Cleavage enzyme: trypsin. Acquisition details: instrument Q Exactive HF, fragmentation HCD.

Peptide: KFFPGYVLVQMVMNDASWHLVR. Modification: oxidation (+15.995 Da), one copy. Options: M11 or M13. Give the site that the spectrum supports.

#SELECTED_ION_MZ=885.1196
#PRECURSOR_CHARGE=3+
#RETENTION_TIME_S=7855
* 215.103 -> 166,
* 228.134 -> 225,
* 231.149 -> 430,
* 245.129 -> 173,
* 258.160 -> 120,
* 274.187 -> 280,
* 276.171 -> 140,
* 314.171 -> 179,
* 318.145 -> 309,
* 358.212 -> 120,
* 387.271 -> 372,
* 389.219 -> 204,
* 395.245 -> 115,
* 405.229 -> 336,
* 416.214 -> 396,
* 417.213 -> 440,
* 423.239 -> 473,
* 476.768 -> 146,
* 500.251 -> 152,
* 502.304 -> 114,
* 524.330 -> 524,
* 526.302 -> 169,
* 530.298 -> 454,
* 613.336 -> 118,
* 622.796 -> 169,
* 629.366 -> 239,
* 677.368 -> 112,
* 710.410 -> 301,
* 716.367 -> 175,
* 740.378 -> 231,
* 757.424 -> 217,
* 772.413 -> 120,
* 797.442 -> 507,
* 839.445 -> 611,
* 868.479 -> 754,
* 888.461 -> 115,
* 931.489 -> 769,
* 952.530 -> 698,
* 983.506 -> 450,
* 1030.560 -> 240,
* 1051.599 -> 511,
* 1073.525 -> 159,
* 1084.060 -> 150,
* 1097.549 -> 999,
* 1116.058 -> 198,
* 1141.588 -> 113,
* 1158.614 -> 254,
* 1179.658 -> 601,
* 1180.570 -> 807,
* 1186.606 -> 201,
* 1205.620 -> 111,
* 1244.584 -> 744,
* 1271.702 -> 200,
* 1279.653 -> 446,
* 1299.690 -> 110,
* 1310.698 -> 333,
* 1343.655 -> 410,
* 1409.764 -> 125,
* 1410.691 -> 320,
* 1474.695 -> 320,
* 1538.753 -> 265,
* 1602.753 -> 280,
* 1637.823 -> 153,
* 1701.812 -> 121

M13, not M11, is consistent with y_10 at 1244.584, b_11 at 1310.698 and y_11 at 1343.655. The site of modification is M13; the peptide is KFFPGYVLVQMVM[+15.9949]NDASWHLVR.

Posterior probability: 0.99
Ions assigned:
int(VQ)	228.134
int(FP)	245.129
b_2-18	258.160
y_2	274.187
b_2	276.171
int(PGY)	318.145
y_3	387.271
a_3	395.245
b_3-18	405.229
int(PGYV)	417.213
b_3	423.239
b_8^2	476.768
y_4	524.330
b_9^2	526.302
int(PGYVL)	530.298
y_10^2	622.796
int(PGYVLV)	629.366
y_5	710.410
b_6	740.378
y_6	797.442
b_7	839.445
y_7	868.479
b_8	952.530
y_8	983.506
b_9	1051.599
y_19-64^2	1084.060
y_9	1097.549
y_19^2	1116.058
b_10	1179.658
y_10	1244.584
y_11-64	1279.653
b_11	1310.698
y_11	1343.655
b_12	1409.764
y_12-64	1410.691
y_12	1474.695
y_13-64	1538.753
y_13	1602.753
y_14-64	1637.823
y_14	1701.812